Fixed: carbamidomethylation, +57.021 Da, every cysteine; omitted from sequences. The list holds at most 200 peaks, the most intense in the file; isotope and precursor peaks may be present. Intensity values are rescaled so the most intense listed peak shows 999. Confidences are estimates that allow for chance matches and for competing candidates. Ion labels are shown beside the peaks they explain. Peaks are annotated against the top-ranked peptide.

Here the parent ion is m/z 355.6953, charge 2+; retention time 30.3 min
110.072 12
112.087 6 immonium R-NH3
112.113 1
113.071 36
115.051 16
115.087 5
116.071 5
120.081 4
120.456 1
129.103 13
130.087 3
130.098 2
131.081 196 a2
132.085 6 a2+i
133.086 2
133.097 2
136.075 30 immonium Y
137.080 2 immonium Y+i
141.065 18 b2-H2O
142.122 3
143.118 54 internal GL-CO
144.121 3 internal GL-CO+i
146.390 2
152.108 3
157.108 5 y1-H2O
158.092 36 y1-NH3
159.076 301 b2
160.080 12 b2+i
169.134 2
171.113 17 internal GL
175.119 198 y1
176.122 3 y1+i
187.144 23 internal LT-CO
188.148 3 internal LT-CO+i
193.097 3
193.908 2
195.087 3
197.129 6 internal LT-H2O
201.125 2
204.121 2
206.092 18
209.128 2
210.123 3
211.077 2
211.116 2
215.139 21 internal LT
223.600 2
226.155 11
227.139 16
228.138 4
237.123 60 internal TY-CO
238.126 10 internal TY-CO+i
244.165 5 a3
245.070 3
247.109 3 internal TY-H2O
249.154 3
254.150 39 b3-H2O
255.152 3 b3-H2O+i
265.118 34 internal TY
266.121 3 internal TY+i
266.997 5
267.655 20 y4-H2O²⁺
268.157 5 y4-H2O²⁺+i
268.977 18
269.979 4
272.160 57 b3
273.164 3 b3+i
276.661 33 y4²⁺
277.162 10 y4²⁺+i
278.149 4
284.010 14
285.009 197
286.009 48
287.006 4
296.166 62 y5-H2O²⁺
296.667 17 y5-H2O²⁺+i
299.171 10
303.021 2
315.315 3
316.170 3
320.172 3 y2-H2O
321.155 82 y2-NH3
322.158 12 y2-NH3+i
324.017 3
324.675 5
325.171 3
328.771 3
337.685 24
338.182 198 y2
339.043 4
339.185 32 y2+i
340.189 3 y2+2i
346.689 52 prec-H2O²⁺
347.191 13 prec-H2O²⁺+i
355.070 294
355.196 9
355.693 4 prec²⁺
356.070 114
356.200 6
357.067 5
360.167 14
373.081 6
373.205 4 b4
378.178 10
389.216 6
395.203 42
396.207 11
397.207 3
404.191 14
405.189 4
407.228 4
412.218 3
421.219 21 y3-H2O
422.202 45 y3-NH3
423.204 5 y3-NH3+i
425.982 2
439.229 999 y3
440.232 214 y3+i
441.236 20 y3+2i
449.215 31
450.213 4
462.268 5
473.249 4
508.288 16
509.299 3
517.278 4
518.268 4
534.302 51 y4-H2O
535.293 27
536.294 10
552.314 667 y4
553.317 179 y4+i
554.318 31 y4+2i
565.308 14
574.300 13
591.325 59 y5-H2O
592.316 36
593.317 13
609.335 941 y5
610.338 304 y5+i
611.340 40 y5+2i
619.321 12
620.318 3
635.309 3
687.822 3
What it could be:
1. TGLTYR	99%
Molecular formula: C31H51N9O10
Precursor error: +0.2 ppm
Share of listed intensity explained: 80%
Taxon: Homo sapiens

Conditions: This one is from Homo sapiens. Protease for the digest: trypsin. Fragmentation was done with HCD.